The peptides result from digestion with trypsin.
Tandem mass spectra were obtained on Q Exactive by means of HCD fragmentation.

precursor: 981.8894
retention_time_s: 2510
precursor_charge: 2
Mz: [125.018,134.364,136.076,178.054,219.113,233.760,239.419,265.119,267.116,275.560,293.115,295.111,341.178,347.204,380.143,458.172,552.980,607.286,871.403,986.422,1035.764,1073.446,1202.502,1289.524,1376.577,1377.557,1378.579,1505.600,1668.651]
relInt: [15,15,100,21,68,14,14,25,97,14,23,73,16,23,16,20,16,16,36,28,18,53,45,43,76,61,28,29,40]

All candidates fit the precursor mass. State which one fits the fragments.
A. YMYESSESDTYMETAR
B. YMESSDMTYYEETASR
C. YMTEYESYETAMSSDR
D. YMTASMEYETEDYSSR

Choice A (YMYESSESDTYMETAR).

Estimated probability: 99%
Assignments: 347.204 [y3]; 607.286 [y5]; 871.403 [y7]; 986.422 [y8]; 1073.446 [y9]; 1202.502 [y10]; 1289.524 [y11]; 1376.577 [y12]; 1505.600 [y13]; 1668.651 [y14]; 295.111 [b2]; 458.172 [b3]; 267.116 [a2]; 265.119 [TY internal]; 293.115 [YE internal]; 380.143 [YES internal]; 136.076 [immonium Y]